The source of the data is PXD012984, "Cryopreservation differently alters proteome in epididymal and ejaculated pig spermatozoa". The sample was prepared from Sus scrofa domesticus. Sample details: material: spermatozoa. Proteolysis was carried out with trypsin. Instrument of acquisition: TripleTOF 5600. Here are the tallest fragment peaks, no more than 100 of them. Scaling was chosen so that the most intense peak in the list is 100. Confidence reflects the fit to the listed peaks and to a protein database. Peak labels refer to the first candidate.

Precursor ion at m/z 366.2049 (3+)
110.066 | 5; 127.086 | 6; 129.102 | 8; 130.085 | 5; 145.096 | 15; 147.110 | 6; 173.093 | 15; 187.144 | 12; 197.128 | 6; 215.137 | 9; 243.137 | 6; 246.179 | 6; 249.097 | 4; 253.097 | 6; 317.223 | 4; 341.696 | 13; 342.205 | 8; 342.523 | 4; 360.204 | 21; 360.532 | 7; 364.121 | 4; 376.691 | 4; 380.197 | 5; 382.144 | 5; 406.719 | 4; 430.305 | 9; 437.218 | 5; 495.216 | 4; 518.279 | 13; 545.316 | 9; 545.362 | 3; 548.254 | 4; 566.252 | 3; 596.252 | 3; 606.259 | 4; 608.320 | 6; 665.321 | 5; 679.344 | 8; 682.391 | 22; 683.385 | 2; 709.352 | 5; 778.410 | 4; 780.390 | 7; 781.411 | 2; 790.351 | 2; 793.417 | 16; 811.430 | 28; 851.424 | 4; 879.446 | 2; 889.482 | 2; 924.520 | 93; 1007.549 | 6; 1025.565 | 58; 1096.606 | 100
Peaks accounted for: 1096.606 [precursor], 924.520 [y(8)], 1025.565 [y(9)], 811.430 [y(7)], 682.391 [y(6)], 360.204 [precursor-H2O+++], 793.417 [y(7)-H2O], 173.093 [b(2)], 145.096 [a(2)], 341.696 [y(6)++], 430.305 [y(4)], 129.102 [y(1)-H2O], 360.532 [precursor-NH3+++], 780.390 [b(7)], 246.179 [y(2)], 147.110 [y(1)], 1007.549 [y(9)-H2O], 130.085 [y(1)-NH3], 437.218 [internal HDLA], 380.197 [internal LEH], 317.223 [y(3)], 851.424 [b(8)]
Ranked matches: {"ATLEHDLAVK": "very high, 99%"}
Modifications: none
Theoretical neutral mass: 1095.5924 Da
Intensity explained: 74%
Cleavages seen: 8 of 9
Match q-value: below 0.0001
Order taken from the database: H5-D6